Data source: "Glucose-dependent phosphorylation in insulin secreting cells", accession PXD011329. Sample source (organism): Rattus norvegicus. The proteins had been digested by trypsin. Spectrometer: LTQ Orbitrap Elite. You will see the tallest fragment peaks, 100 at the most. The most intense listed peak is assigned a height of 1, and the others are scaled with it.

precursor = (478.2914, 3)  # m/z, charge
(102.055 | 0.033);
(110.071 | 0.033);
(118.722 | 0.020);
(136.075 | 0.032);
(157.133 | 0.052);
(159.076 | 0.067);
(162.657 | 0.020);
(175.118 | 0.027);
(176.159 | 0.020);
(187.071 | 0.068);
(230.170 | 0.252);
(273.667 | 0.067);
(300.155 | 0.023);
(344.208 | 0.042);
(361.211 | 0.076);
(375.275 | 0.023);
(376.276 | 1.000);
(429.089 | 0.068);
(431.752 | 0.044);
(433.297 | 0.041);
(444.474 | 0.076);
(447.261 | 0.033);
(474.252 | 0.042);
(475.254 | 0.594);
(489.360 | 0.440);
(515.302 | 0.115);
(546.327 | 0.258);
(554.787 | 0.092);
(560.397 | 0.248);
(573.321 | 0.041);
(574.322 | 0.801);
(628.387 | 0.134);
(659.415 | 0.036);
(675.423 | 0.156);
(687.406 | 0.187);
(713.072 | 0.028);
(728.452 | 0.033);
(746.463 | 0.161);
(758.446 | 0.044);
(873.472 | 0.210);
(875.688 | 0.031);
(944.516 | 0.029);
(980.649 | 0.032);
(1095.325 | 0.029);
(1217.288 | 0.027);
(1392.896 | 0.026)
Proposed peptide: (tmt)-MNVLADALK(tmt) (firm, 99%)
PTMs: a TMT 6/10/11-plex tag on the N-terminus and a TMT 6/10/11-plex tag on K9
Monoisotopic mass: 1431.8525 Da
Error: -0.1 ppm
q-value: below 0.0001
Measured neutral mass: 1431.852 Da
Residues the ladder does not order: none
Peak assignments: 159.076 (AD-CO internal); 187.071 (AD internal); 230.170 (tag ion); 300.155 (LAD internal); 361.211 (b(1)); 376.276 (y(1)); 447.261 (a(2)); 475.254 (b(2)); 489.360 (y(2)); 546.327 (a(3)); 560.397 (y(3)); 574.322 (b(3)); 659.415 (a(4)); 675.423 (y(4)); 687.406 (b(4)); 728.452 (y(5)-H2O); 746.463 (y(5)); 758.446 (b(5)); 873.472 (b(6)); 944.516 (b(7))